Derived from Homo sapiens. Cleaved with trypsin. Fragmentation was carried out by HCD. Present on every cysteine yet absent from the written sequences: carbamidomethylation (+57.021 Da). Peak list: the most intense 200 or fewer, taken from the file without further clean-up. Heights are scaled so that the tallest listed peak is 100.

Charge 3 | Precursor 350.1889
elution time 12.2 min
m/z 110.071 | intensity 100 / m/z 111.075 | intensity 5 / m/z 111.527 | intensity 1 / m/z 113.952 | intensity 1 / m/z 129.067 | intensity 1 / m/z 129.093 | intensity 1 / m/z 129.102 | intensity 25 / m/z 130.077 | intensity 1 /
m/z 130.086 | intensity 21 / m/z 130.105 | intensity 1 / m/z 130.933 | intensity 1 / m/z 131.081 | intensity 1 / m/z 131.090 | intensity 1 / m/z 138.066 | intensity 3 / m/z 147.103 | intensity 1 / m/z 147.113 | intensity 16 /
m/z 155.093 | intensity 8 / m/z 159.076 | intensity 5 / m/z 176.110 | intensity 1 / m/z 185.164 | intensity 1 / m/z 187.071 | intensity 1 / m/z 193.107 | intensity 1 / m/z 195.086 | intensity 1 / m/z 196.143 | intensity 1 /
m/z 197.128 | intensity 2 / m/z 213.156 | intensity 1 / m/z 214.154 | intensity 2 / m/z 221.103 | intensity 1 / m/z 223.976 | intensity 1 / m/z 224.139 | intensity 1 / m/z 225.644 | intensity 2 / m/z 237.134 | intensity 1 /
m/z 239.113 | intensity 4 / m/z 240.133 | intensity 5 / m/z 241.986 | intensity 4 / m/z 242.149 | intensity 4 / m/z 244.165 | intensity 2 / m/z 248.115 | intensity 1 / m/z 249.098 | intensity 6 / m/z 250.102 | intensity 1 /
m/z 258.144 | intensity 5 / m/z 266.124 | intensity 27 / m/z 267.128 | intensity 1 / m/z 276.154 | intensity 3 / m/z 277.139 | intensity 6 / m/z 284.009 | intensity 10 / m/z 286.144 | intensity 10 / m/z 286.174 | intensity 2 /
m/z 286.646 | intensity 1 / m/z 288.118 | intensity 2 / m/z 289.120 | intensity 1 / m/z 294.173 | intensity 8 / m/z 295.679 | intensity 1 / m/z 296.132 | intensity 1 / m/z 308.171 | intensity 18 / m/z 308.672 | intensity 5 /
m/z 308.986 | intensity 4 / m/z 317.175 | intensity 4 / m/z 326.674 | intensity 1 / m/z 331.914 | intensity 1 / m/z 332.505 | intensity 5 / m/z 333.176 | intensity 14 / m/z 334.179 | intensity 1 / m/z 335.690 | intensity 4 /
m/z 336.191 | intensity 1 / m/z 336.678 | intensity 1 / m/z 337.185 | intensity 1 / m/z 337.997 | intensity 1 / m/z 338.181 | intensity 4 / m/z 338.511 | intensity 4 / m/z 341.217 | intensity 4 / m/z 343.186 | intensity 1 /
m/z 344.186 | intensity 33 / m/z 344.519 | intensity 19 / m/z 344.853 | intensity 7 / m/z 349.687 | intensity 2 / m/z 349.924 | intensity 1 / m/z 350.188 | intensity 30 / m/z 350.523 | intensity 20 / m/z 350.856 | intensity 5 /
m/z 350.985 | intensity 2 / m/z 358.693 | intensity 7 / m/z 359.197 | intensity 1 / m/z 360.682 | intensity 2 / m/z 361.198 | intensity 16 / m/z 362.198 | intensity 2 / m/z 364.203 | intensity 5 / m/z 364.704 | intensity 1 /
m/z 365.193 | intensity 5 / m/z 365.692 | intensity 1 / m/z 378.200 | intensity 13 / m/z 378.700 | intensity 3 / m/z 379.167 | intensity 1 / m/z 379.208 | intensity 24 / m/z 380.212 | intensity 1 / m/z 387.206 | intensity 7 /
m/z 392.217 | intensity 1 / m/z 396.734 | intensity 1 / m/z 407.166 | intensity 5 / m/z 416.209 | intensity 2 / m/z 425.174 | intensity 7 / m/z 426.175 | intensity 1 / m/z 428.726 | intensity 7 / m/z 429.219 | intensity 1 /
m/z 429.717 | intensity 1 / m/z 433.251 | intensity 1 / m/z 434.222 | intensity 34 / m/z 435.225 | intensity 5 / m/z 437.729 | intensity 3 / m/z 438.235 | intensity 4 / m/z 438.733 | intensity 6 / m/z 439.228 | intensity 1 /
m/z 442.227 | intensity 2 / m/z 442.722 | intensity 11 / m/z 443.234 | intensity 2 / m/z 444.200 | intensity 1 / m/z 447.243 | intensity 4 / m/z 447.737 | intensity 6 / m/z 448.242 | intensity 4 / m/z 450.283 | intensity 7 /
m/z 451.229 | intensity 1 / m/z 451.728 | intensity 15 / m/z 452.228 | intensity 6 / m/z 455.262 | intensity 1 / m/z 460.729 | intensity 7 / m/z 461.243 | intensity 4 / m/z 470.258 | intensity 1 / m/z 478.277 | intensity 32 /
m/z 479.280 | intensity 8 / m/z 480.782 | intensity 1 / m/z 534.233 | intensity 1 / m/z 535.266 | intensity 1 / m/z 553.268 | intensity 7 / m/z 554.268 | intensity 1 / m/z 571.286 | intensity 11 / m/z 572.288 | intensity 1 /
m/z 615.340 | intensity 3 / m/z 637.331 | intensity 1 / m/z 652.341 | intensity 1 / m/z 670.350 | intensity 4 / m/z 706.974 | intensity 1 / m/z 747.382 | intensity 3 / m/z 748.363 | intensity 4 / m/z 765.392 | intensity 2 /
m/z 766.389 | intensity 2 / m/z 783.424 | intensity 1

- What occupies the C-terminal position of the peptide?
  The residue is lysine (K).

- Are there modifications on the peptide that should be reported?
  No modification to report.

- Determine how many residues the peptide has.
  9 residues.

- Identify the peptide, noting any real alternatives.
  HQLVHTGEK (confidence 0.98)

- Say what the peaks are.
  Imm-H at 110.071, y4 at 434.222, parent-H2O+++ at 344.186, b4 at 478.277, parent+++ at 350.188, b2 at 266.124, y1-H2O at 129.102, b3 at 379.208, y1-NH3 at 130.086, parent+++ 13C at 350.523, parent-H2O+++ 13C at 344.519, b5++ at 308.171, y1 at 147.113, b3-H2O at 361.198, b8++ at 451.728, y3 at 333.176, b7-H2O++ at 378.200, b8-H2O++ at 442.722, y5 at 571.286, y5++ at 286.144, b4 13C at 479.280, b7++ at 387.206, y5-H2O at 553.268, a4 at 450.283, b6++ at 358.693, internal HTGE at 425.174, parent-H2O+++ 13C2 at 344.853, y5-H2O++ at 277.139, b2-NH3 at 249.098, b8++ 13C at 452.228, y8-NH3++ at 447.737, b5++ 13C at 308.672, parent+++ 13C2 at 350.856, y4 13C at 435.225, y2-H2O at 258.144, Imm-H 13C at 111.075, internal TG at 159.076, internal HT at 239.113, y8-NH3++ 13C at 448.242, y6 at 670.350, y8-H2O++ at 447.243, internal VHT at 338.181, internal QL at 242.149, internal QLV at 341.217, b7-H2O++ 13C at 378.700, y2 at 276.154, b5 at 615.340, internal TGE at 288.118, y4-H2O at 416.209, internal QL-CO at 214.154, b3-H2O 13C at 362.198, b3 13C at 380.212, y6-H2O at 652.341, y3 13C at 334.179, y5-H2O 13C at 554.268, b2-H2O at 248.115, internal VH at 237.134, internal HT-H2O at 221.103, b2 13C at 267.128, y5 13C at 572.288, y7++ at 392.217, y5++ 13C at 286.646, internal HTGE 13C at 426.175, y6-H2O++ at 326.674, internal GE at 187.071, y1-H2O 13C at 130.105, b6++ 13C at 359.197, internal TGE 13C at 289.120, b2-NH3 13C at 250.102, internal TG-CO at 131.081

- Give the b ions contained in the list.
  b2, b3, b4, b5, b6, b7 and b8.

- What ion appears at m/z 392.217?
  m/z 392.217 = y7++; the last 7 residues (LVHTGEK), charge 2+.

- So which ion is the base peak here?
  The peak at m/z 110.071 is Imm-H: the immonium ion of histidine.